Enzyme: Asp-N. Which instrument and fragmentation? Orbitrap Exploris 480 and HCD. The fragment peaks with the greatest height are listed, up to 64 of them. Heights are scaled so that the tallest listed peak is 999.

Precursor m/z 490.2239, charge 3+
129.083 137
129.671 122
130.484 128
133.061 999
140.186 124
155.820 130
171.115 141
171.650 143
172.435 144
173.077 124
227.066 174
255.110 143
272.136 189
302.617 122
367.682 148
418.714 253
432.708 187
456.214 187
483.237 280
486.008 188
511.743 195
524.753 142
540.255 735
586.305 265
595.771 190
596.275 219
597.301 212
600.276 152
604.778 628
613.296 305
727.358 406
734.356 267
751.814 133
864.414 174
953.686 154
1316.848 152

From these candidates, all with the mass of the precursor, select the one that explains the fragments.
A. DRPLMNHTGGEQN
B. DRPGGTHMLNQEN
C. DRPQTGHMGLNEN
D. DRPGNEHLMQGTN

DRPLMNHTGGEQN, listed as A. Number of matched b and y ions: 9 for A, 4 for B, 2 for C and 3 for D.

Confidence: 0.99
Annotation:
133.061 → y1
272.136 → b2
727.358 → b6
864.414 → b7
432.708 → b7 2+
483.237 → b8 2+
511.743 → b9 2+
540.255 → b10 2+
604.778 → b11 2+
255.110 → b2-NH3
595.771 → b11-H2O 2+
596.275 → b11-H2O 2+ M+1